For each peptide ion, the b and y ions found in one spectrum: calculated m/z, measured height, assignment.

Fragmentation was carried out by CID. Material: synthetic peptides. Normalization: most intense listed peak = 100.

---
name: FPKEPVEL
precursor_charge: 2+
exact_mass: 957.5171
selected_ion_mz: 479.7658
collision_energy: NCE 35
mz: [245.128, 261.145, 300.163, 349.697, 373.223, 406.232, 414.219, 457.266, 502.266, 586.308, 599.319, 698.387, 714.403, 811.456, 827.430]
h: [5, 10, 2, 3, 3, 27, 100, 14, 4, 2, 2, 65, 13, 6, 39]
assignment: ["b2", "y2", "b5^2", "b6^2", "b3", "y7^2", "b7^2", "y4", "b4", "y5", "b5", "b6", "y6", "y7", "b7"]

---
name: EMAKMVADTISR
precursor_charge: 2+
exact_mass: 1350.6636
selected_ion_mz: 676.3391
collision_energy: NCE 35
mz: [261.090, 262.151, 332.127, 345.669, 375.235, 381.188, 446.731, 460.222, 476.283, 510.779, 545.767, 546.298, 589.283, 591.310, 611.818, 662.347, 690.331, 761.415, 876.395, 892.456, 977.443, 1020.551, 1090.527, 1091.588, 1177.559, 1222.628]
h: [2, 5, 5, 2, 3, 3, 2, 5, 40, 19, 5, 30, 3, 30, 21, 48, 9, 81, 22, 100, 3, 12, 4, 11, 3, 4]
assignment: ["b2", "y2", "b3", "b6^2", "y3", "b7^2", "y8^2", "b4", "y4", "y9^2", "b10^2", "y10^2", "b11^2", "y5", "y11^2", "y6", "b6", "y7", "b8", "y8", "b9", "y9", "b10", "y10", "b11", "y11"]

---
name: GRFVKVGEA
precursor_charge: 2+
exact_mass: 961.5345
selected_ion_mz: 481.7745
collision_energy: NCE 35
mz: [214.130, 219.098, 252.145, 276.119, 294.684, 344.219, 361.198, 372.729, 375.187, 437.251, 453.264, 460.267, 503.282, 588.362, 602.351, 687.430, 744.452, 749.419]
h: [11, 7, 2, 13, 2, 30, 8, 10, 12, 64, 12, 100, 17, 66, 4, 75, 22, 20]
assignment: ["b2", "y2", "y5^2", "y3", "b5^2", "b6^2", "b3", "b7^2", "y4", "b8^2", "y8^2", "b4", "y5", "b5", "y6", "b6", "b7", "y7"]